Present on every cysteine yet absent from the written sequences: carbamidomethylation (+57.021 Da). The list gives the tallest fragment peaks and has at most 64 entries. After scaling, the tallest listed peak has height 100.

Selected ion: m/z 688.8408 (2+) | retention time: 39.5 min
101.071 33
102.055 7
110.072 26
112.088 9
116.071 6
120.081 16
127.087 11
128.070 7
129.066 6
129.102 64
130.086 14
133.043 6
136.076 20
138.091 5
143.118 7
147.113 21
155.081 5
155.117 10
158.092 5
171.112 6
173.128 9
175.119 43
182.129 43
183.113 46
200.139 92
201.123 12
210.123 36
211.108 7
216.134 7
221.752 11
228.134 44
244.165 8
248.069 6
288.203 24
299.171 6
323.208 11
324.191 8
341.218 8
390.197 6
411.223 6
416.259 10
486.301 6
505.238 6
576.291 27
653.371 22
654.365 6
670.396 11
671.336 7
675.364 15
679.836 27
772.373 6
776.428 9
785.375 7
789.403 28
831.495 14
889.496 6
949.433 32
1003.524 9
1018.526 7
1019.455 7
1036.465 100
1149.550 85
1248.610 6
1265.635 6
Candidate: QVISCNVCQLR [secure]
Molecular formula: C55H97N19O18S2 | Theoretical neutral mass: 1375.6700 Da | Precursor mass error: -2.2 ppm | Cleavages seen: 10 of 10 | Protein match: Zinc finger protein 385B (ZNF385B, Q569K4) | Protein's organism: Homo sapiens | Order taken from the database: none
Peak identities:
101.071 33 a1+
102.055 7 ?
110.072 26 ?
112.088 9 imm R-NH3
116.071 6 ?
120.081 16 ?
127.087 11 ?
128.070 7 ?
129.066 6 ?
129.102 64 ?
130.086 14 ?
133.043 6 imm C(cam)
136.076 20 ?
138.091 5 ?
143.118 7 ?
147.113 21 ?
155.081 5 ?
155.117 10 ?
158.092 5 y1-NH3+
171.112 6 ?
173.128 9 int(IS-CO)
175.119 43 y1+
182.129 43 ?
183.113 46 int(IS-H2O)
200.139 92 a2+
201.123 12 int(IS)
210.123 36 b2-H2O+
211.108 7 b2-NH3+
216.134 7 ?
221.752 11 ?
228.134 44 b2+
244.165 8 ?
248.069 6 int(SC)
288.203 24 y2+
299.171 6 ?
323.208 11 b3-H2O+
324.191 8 b3-NH3+
341.218 8 b3+
390.197 6 ?
411.223 6 b4-NH3+
416.259 10 y3+
486.301 6 ?
505.238 6 ?
576.291 27 y4+
653.371 22 ?
654.365 6 ?
670.396 11 ?
671.336 7 ?
675.364 15 y5+
679.836 27 prec-H2O++
772.373 6 y6-NH3+
776.428 9 ?
785.375 7 ?
789.403 28 y6+
831.495 14 ?
889.496 6 ?
949.433 32 y7+
1003.524 9 ?
1018.526 7 ?
1019.455 7 ?
1036.465 100 y8+
1149.550 85 y9+
1248.610 6 y10+
1265.635 6 ?

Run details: Organism(s): Homo sapiens. Sample conditions: material: liver tissue; method: LC-MS/MS, Q Exactive HF. The proteins had been digested by trypsin. Fragmentation was carried out by HCD.